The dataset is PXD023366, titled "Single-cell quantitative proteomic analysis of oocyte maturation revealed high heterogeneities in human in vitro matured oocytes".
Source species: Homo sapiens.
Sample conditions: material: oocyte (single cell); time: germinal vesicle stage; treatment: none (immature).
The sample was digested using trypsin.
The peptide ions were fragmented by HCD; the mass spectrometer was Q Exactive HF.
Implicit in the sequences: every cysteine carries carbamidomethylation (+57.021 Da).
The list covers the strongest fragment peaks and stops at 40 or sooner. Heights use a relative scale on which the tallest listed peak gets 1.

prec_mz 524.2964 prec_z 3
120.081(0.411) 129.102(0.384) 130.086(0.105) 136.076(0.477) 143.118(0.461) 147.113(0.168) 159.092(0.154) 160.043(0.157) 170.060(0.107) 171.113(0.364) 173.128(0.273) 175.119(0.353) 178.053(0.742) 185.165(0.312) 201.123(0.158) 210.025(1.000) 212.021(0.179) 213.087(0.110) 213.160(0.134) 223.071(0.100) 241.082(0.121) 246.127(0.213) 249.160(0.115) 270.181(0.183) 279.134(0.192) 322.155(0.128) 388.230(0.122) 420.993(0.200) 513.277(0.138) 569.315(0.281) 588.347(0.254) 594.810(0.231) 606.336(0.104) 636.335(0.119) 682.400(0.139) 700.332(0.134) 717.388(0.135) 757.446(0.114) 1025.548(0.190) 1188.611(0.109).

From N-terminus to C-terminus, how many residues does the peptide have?
It has 15 residues.

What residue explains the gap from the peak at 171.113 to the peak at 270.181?
Measured gap 99.068 versus residue mass 99.068: a match to valine (V).

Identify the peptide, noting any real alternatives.
AVVIYGGTQLGHSIR
Chance of being right: 0.99
Could also be: none in contention

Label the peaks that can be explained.
136.076 -> Imm-Y, 143.118 -> a2, 171.113 -> b2, 175.119 -> y1, 270.181 -> b3, 513.277 -> y10++, 569.315 -> y5, 594.810 -> y11++, 682.400 -> y6, 1025.548 -> y10, 1188.611 -> y11

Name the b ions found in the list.
b2 and b3.